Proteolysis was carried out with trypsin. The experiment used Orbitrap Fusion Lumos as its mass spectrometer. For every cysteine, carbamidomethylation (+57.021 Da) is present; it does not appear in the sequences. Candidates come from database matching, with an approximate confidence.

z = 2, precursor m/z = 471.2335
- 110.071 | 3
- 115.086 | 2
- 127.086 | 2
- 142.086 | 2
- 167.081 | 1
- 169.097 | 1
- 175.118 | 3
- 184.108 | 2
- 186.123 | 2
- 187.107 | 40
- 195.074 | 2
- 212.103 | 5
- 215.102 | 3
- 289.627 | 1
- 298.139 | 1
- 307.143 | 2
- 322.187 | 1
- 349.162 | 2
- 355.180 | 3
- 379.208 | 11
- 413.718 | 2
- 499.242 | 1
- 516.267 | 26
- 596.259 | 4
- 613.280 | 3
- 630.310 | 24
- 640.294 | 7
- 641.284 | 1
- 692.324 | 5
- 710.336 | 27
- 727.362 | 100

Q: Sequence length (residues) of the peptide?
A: Length: 8 residues.

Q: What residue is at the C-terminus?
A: Arginine [R].

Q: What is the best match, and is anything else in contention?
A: DVPNHGFR, firm, 99%

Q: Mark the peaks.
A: immonium H at 110.071 | y1+ at 175.118 | internal PN-CO at 184.108 | a2+ at 187.107 | internal PN at 212.103 | b2+ at 215.102 | y5-NH3++ at 307.143 | y2+ at 322.187 | internal PNH at 349.162 | y3+ at 379.208 | y7++ at 413.718 | y4-NH3+ at 499.242 | y4+ at 516.267 | y5-NH3+ at 613.280 | y5+ at 630.310 | y6-NH3+ at 710.336 | y6+ at 727.362

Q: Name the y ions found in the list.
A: y1, y2, y3, y4, y5, y6 and y7.

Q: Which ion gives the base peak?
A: mz=727.362; ion=y6+; description=the last 6 residues (PNHGFR), charge 1+

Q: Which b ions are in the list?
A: b2.

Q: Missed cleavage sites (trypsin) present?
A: It has none.